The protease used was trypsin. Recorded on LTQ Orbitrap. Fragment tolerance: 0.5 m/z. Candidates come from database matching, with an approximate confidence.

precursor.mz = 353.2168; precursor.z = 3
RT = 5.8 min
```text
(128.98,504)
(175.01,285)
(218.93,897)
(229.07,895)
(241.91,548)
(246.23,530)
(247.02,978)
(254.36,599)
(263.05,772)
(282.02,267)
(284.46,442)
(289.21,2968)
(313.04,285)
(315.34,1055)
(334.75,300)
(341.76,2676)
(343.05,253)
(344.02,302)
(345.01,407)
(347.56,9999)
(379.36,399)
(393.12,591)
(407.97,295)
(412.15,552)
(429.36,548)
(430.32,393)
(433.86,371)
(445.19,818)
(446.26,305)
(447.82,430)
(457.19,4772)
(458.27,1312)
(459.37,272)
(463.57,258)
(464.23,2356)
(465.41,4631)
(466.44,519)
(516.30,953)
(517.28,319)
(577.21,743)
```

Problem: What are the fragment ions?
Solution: precursor-H2O+++ 347.56 | y(9)++ 465.41 | y(6)++ 315.34 | y(5) 516.30 | y(4) 445.19 | b(4) 429.36 | y(7)++ 379.36 | y(5) M+1 517.28 | y(4) M+1 446.26

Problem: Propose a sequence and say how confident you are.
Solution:
1. KGDKLAGQIK, 98%